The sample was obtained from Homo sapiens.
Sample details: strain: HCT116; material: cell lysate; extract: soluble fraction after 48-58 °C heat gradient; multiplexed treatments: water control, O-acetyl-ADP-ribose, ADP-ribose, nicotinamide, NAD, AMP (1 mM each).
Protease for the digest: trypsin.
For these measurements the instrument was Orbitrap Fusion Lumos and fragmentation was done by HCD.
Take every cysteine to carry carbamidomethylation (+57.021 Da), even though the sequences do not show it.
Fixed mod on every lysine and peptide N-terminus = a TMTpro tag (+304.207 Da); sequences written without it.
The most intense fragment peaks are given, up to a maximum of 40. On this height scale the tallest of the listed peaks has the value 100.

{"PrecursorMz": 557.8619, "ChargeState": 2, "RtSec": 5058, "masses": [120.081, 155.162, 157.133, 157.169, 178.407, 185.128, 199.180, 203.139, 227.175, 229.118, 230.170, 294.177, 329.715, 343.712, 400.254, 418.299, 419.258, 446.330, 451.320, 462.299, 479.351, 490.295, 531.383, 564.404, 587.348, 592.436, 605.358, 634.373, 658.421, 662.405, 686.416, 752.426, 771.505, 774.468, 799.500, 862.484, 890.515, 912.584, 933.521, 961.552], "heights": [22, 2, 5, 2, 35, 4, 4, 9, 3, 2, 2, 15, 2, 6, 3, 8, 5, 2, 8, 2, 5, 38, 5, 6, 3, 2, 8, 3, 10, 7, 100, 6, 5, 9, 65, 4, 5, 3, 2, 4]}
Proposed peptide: NAPVLLAL
Confidence in the match: very strong
Elemental formula: C46[13C]7H92N10[15N]2O13
Mass error: +0.9 ppm
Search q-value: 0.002
Source protein: Glucose-6-phosphate isomerase (GPI, P06744)
Species: Homo sapiens
Measured neutral mass: 1113.709 Da
Peptide ends: one end was not made by the enzyme
Peaks accounted for:
686.42 → b4
799.50 → b5
490.30 → b2
658.42 → a4
203.14 → y2
419.26 → b1
771.51 → a5
185.13 → y2-H2O
199.18 → int. LL-CO
912.58 → b6
227.18 → int. LL
587.35 → b3
462.30 → a2